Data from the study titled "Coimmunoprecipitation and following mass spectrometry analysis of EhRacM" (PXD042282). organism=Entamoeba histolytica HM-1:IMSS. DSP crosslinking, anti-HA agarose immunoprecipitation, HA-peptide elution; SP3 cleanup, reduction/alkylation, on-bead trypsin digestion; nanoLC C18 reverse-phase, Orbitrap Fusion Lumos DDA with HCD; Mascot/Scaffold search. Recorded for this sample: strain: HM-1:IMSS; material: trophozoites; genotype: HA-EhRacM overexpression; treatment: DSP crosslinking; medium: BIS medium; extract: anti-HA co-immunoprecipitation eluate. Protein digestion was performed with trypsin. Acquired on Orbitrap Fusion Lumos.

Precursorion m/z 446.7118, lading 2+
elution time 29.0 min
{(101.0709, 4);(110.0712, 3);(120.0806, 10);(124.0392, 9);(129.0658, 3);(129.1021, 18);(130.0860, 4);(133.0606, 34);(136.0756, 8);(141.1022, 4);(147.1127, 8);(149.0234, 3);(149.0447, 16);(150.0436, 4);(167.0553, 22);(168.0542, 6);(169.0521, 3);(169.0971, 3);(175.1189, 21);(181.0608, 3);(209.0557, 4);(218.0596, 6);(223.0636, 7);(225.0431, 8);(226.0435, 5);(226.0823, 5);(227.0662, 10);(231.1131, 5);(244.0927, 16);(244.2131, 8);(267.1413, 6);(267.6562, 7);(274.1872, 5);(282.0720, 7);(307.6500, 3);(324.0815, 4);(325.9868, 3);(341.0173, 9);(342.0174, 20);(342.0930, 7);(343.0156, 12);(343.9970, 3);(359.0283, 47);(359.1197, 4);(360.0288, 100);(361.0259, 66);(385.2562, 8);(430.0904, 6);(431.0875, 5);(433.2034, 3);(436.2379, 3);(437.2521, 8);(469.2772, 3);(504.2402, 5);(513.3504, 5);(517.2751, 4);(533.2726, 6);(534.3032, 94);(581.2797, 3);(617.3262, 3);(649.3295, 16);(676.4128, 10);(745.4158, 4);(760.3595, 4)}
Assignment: DQDPYVR 0.99
Formula: C38H57N11O14; Calculated monoisotopic mass: 891.4086 Da; Mass error: +0.4 ppm; Protein: AP complex subunit beta (EHI_023600, A0A8U0WPZ3); Location: 131-137; Protein's organism: Entamoeba histolytica; Measured neutral mass: 891.409 Da
Labelled peaks: 101.0709 [Imm-Q] | 136.0756 [Imm-Y] | 175.1189 [y1] | 226.0823 [b2-H2O] | 227.0662 [b2-NH3] | 244.0927 [b2] | 267.6562 [y4(2+)] | 274.1872 [y2] | 342.0930 [b3-NH3] | 359.1197 [b3] | 437.2521 [y3] | 517.2751 [y4-NH3] | 534.3032 [y4] | 649.3295 [y5] | 760.3595 [y6-NH3]